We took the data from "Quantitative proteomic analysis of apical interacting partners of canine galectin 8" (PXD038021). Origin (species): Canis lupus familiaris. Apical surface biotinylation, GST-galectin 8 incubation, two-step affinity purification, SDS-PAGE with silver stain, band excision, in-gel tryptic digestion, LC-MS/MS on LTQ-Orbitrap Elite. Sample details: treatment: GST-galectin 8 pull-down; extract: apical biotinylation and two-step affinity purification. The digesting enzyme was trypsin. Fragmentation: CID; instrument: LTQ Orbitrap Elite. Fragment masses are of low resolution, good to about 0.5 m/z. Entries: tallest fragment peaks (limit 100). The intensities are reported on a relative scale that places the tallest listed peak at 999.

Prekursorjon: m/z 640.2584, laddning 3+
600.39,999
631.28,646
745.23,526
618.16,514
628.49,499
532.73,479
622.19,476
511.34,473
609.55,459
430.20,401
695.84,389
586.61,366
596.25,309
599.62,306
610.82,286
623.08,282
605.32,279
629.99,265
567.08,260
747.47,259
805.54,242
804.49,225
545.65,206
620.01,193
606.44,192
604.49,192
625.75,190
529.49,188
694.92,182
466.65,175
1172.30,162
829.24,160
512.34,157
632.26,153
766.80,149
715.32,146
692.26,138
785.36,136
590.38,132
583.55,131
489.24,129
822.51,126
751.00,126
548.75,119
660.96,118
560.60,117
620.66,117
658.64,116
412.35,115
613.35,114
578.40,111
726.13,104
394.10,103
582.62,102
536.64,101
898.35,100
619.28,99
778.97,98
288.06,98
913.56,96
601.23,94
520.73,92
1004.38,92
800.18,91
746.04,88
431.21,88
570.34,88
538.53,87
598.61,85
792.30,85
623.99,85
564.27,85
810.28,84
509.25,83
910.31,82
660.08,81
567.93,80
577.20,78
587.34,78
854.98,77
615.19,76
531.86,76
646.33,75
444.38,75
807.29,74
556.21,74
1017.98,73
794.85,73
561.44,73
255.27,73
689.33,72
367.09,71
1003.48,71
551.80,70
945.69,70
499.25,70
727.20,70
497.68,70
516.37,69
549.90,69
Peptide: C(cam)C(cam)AADDKEAC(triox)FAVEGPK
Confidence: 0.90
Theoretical neutral mass: 1917.7543 Da | Error: -0.5 ppm | Bonds covered: 6 of 16 | Taxon: Bos taurus | Stretches of unproven order: A3-A9, E14-K17
Ions assigned: y4 at 430.20, y5 at 529.49, y6 at 600.39, y7 at 747.47, y8 at 898.35, y15²⁺ at 800.18, b9²⁺ at 511.34, b10 at 1172.30, b10²⁺ at 586.61, b12²⁺ at 695.84, b13²⁺ at 745.23, b9-H2O at 1003.48, y4 iso1 at 431.21, y6 iso1 at 601.23